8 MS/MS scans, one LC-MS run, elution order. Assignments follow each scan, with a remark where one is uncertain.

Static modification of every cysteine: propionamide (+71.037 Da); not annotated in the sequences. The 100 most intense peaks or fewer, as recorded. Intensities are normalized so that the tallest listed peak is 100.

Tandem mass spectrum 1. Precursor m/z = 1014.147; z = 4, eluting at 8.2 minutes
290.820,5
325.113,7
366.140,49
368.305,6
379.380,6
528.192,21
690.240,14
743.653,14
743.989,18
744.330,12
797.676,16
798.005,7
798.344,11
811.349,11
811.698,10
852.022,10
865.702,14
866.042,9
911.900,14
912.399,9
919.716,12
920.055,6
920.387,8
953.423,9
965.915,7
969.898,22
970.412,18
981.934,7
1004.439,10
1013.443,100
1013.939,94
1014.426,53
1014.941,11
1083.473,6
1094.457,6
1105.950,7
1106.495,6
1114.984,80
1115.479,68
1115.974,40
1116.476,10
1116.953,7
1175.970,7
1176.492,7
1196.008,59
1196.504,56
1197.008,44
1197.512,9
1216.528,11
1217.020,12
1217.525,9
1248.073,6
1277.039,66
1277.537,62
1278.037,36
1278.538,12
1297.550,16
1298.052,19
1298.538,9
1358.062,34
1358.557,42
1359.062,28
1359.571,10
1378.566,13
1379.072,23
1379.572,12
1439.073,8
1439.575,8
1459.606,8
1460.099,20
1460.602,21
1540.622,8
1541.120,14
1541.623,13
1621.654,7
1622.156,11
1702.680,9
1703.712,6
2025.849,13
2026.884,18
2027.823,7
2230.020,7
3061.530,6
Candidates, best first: unknown

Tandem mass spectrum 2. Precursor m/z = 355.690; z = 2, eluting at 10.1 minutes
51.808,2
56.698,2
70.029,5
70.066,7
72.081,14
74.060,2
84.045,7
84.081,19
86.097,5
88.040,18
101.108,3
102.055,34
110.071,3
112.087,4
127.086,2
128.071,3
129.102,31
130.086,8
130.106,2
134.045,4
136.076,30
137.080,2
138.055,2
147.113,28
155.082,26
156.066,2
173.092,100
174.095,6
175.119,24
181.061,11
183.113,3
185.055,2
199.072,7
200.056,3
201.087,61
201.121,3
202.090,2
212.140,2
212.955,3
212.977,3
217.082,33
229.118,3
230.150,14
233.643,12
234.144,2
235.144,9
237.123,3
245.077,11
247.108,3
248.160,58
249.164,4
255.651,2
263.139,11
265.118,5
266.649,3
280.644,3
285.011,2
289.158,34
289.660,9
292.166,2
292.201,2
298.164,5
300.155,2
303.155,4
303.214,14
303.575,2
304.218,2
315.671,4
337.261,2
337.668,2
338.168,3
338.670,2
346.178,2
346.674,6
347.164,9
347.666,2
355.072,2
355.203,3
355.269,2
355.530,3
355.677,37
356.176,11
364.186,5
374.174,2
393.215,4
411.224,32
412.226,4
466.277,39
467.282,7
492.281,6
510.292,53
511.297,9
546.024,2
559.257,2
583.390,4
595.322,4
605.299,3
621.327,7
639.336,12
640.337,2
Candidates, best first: no reliable match

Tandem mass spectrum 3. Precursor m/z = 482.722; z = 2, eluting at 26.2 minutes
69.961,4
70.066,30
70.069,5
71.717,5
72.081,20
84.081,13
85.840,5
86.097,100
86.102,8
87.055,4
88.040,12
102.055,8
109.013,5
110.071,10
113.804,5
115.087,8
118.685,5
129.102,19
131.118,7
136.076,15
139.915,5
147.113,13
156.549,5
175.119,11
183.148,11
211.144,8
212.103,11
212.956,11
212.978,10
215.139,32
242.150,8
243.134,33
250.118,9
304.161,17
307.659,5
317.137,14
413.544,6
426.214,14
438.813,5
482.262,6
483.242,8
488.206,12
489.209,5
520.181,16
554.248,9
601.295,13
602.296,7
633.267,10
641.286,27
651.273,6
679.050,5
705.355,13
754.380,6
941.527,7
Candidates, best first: no reliable match

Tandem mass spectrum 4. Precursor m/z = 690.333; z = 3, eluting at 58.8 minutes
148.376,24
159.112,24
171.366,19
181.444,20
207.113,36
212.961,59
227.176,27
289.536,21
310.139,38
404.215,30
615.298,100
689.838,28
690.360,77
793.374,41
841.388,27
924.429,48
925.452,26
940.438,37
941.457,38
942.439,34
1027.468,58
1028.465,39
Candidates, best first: not identified

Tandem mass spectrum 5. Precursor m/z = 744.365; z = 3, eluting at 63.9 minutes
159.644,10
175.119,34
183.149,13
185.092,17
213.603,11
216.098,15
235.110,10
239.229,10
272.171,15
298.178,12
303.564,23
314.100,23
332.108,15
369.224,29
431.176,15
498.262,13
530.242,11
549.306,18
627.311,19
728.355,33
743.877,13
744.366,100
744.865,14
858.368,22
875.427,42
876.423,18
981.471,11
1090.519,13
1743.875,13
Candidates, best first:
1. ALQSGQCAGAALDVFTEEPPR (90%)
Fragment assignments:
m/z 175.119: y1 +R
m/z 272.171: y2 +P
m/z 369.224: y3 +P
m/z 498.262: y4 +E
m/z 627.311: y5 +E
m/z 728.355: y6 +T
m/z 875.427: y7 +F
m/z 744.366: precursor(3+)
m/z 216.098: internal QS
m/z 876.423: y7+i

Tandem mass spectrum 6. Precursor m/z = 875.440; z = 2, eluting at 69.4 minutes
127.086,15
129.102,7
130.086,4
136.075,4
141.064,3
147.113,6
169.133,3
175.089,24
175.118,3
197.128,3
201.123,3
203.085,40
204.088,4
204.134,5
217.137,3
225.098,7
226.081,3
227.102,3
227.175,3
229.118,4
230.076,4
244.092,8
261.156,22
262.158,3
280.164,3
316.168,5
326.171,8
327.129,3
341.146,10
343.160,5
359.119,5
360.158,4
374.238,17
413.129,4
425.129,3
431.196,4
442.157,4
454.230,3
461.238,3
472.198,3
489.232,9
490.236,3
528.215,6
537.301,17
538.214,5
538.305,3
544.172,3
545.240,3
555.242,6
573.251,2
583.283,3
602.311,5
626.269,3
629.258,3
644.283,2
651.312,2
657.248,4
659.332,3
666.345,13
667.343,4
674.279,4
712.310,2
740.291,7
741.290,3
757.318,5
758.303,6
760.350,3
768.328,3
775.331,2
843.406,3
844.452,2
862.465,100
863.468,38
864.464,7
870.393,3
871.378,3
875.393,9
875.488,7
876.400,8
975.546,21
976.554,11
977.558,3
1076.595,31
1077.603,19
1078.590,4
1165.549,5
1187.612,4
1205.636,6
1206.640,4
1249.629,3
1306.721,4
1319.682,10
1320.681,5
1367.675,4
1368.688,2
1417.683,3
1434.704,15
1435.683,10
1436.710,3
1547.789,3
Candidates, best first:
1. AMIDNETLPVEYLGGK (90%)
Fragment assignments:
m/z 147.113: y1 +K
m/z 204.134: y2 +G
m/z 261.156: y3 +G
m/z 374.238: y4 +L
m/z 537.301: y5 +Y
m/z 666.345: y6 +E
m/z 862.465: y8 +PV
m/z 975.546: y9 +L
m/z 1076.595: y10 +T
m/z 1205.636: y11 +E
m/z 1319.682: y12 +N
m/z 1434.704: y13 +D
m/z 1547.789: y14 +I
m/z 203.085: b2 +AM
m/z 316.168: b3 +I
m/z 431.196: b4 +D
m/z 545.240: b5 +N
m/z 674.279: b6 +E
m/z 775.331: b7 +T
m/z 129.102: y1-H2O
m/z 130.086: y1-NH3
m/z 844.452: y8-H2O
m/z 1417.683: y13-NH3
m/z 528.215: b5-NH3
m/z 657.248: b6-NH3
m/z 757.318: b7-H2O
m/z 758.303: b7-NH3
m/z 870.393: b8-H2O
m/z 871.378: b8-NH3
m/z 175.089: a2
m/z 169.133: internal PV-CO
m/z 197.128: internal PV
m/z 201.123: internal ID-CO
m/z 226.081: internal NE-H2O
m/z 229.118: internal ID
m/z 230.076: internal DN
m/z 244.092: internal NE
m/z 326.171: internal PVE
m/z 343.160: internal IDN
m/z 359.119: internal DNE
m/z 360.158: internal MID
m/z 489.232: internal PVEY
m/z 136.075: immonium Y
m/z 204.088: b2+i
m/z 262.158: y3+i
m/z 490.236: internal PVEY+i
m/z 538.305: y5+i
m/z 667.343: y6+i
m/z 863.468: y8+i
m/z 976.554: y9+i
m/z 977.558: y9+2i
m/z 1077.603: y10+i
m/z 1206.640: y11+i
m/z 1320.681: y12+i

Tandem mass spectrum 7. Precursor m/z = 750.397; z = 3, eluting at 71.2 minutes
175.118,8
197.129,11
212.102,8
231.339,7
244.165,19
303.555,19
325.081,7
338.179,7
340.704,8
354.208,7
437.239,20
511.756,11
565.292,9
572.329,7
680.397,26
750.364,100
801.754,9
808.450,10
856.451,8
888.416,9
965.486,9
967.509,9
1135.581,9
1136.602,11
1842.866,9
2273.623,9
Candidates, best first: unidentified

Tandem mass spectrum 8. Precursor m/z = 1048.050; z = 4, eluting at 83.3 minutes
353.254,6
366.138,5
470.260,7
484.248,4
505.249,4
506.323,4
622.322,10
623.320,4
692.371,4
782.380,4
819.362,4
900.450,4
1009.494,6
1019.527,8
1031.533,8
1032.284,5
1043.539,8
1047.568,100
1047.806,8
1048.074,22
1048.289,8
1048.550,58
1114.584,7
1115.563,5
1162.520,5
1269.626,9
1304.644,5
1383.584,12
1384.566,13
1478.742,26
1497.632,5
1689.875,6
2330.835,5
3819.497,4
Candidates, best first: unknown

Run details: organism=Bos taurus. Recorded for this sample: strain: German Holstein; material: kidney cortex and medulla; medium: total mixed ration, 15% crude protein. Cleaved with trypsin. The measurements were made on Q Exactive HF.